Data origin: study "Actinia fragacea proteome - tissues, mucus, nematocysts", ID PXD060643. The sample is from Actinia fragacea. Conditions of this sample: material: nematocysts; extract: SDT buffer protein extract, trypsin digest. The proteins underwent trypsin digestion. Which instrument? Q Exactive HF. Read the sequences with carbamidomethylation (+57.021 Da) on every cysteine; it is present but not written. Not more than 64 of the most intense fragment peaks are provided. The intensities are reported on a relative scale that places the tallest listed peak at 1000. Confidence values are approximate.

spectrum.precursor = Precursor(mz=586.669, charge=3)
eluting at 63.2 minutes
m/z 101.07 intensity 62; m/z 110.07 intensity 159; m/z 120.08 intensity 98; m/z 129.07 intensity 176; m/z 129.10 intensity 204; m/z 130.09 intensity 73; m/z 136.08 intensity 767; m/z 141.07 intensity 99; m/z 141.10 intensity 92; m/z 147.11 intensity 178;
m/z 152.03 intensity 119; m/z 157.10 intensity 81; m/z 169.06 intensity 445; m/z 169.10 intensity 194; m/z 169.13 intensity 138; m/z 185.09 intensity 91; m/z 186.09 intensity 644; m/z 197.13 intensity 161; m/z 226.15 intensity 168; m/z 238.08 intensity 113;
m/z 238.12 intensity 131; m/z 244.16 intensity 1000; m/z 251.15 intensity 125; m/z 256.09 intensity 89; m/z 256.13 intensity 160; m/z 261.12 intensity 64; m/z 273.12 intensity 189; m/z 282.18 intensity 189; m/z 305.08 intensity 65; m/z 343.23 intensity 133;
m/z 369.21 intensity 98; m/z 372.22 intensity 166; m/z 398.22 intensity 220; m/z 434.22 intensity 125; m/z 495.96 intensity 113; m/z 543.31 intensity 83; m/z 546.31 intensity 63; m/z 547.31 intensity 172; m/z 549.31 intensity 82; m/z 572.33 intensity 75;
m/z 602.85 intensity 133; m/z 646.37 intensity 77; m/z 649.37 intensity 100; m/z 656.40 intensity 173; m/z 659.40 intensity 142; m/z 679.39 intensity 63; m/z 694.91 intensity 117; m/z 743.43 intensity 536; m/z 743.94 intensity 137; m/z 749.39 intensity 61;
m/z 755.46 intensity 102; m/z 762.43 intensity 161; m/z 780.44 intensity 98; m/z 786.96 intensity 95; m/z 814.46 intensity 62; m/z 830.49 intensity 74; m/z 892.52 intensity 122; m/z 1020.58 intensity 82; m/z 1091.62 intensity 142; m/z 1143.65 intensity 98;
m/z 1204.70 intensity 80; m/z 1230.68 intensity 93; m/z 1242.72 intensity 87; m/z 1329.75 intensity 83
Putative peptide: GQSPALLAQHVLAEVPK
Assignment confidence: 99%
Could also be: n/a
Modified residues: none
Formula: C79H132N22O23
Theoretical neutral mass: 1756.9836 Da
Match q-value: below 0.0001
From protein: Copine-3 (LOC116306839, A0A6P8J029)
Neutral mass: 1756.985 Da
Annotation:
101.07: immonium Q
110.07: immonium H
129.10: y1-H2O
130.09: y1-NH3
141.10: PA-CO internal
147.11: y1
157.10: SP-CO internal
169.06: b2-NH3
169.10: PA internal
169.13: VP-CO internal
185.09: SP internal
186.09: b2
197.13: VP internal
226.15: y2-H2O
238.12: SPA-H2O internal
244.16: y2
256.09: b3-NH3
256.13: SPA internal
273.12: b3
282.18: PAL internal
343.23: y3
369.21: SPAL internal
495.96: y14+++
543.31: y5
546.31: y10++
602.85: y11++
649.37: b7-H2O
656.40: y6
659.40: y12++
694.91: y13++
755.46: y7
786.96: y15++
892.52: y8
1020.58: y9
1091.62: y10
1204.70: y11